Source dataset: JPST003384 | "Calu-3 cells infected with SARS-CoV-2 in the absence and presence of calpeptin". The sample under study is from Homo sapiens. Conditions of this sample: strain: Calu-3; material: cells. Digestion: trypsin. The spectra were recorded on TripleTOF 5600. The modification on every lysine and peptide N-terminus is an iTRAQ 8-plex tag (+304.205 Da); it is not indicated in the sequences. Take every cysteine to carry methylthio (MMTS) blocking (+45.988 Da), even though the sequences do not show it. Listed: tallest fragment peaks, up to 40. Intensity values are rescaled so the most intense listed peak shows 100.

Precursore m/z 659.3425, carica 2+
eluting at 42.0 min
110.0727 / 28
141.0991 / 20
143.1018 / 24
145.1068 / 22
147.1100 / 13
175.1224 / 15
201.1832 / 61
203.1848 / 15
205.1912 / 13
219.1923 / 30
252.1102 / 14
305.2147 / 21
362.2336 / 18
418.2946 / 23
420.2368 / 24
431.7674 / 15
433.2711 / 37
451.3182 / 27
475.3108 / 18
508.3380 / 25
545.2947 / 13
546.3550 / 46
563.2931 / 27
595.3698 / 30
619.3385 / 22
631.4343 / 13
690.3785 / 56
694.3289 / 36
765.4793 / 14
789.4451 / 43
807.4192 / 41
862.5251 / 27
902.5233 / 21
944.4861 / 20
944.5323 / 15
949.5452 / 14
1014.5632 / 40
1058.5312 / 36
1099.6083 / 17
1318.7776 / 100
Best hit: EEMIHNLQ
Certainty: 95%
Chemical formula: C49[13C]7H92N15[15N]O18S
Calculated monoisotopic mass: 1316.6701 Da
Matched intensity: 18%
Cleavages seen: 5 of 7
Protein: 26S proteasome non-ATPase regulatory subunit 12 (PSMD12, O00232)
Neutral mass: 1316.670 Da
Order not shown by the fragments: E1-E2, L7-Q8
Annotation:
ion	m/z
b2	563.2931
b3	694.3289
b4	807.4192
b5	944.4861
b6	1058.5312
b2-H2O	545.2947
H immonium	110.0727